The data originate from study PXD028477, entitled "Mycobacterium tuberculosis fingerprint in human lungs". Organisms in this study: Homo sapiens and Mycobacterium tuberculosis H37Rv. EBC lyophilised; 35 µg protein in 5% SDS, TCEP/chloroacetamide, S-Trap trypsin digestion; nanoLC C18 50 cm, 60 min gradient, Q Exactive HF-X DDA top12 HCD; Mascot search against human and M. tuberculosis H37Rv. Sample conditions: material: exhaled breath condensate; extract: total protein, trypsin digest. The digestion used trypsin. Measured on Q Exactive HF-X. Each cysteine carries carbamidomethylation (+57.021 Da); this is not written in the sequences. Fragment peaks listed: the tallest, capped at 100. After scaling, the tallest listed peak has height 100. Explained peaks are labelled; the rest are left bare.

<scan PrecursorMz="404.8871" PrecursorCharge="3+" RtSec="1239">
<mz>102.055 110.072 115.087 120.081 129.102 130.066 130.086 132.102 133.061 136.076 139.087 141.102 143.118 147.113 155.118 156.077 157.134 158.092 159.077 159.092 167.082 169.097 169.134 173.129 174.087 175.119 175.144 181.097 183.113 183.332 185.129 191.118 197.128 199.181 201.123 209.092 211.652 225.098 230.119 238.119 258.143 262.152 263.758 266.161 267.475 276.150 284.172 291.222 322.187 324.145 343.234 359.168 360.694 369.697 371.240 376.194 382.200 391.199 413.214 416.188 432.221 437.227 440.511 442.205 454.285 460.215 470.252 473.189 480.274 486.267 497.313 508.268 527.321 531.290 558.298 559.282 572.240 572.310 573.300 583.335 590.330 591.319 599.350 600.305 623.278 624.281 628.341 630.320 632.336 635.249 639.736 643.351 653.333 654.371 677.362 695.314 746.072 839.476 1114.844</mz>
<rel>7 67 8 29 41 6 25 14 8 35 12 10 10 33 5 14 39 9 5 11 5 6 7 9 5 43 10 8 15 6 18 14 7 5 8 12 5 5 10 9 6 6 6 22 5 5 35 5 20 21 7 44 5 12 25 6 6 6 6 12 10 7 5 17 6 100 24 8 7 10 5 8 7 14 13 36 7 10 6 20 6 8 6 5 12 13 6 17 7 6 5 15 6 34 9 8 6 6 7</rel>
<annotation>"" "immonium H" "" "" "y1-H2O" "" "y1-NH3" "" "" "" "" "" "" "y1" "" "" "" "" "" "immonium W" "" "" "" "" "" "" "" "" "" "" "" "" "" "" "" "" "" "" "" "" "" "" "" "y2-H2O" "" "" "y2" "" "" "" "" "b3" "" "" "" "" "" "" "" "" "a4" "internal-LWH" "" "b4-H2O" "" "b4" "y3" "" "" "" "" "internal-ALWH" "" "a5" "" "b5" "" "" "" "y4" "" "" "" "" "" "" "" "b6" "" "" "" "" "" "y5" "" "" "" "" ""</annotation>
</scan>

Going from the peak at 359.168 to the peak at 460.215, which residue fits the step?
A difference of 101.047 is observed; it matches threonine (T), residue mass 101.048.

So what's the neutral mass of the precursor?
A neutral mass of 1211.639 Da follows from (m/z − 1.00728) × 3.

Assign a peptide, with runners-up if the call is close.
- RSDTVALWHK, 99%

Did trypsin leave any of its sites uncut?
Cleavage was missed after R1, for a total of 1.

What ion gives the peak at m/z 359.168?
m/z 359.168 corresponds to b3, i.e. the first 3 residues (RSD), charge 1+.

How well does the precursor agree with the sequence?
theoretical_mz=404.8876; error=-1.3 ppm.

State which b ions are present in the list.
b3, b4, b5 and b6.